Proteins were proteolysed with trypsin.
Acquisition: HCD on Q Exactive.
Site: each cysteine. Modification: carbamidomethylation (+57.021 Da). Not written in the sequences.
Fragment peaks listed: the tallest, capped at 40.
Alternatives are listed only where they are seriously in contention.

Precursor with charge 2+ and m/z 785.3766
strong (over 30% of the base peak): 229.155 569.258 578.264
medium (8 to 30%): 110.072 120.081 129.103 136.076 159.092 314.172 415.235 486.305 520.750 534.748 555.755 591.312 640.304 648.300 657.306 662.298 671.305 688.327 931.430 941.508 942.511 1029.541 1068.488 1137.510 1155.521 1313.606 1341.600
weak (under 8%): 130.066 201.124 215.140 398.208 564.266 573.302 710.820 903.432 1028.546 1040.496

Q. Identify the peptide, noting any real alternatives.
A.
- LDTSRDGWHSWPI 0.99

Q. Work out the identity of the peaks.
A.
229.16	y2
415.24	y3
573.30	b5
688.33	b6
931.43	b8
1068.49	b9
534.75	b9(2+)
1155.52	b10
578.26	b10(2+)
1341.60	b11
671.31	b11(2+)
1137.51	b10-H2O
569.26	b10-H2O(2+)
662.30	b11-H2O(2+)
710.82	b12-H2O(2+)
201.12	a2
903.43	a8
1040.50	a9
1313.61	a11
110.07	immonium H
159.09	immonium W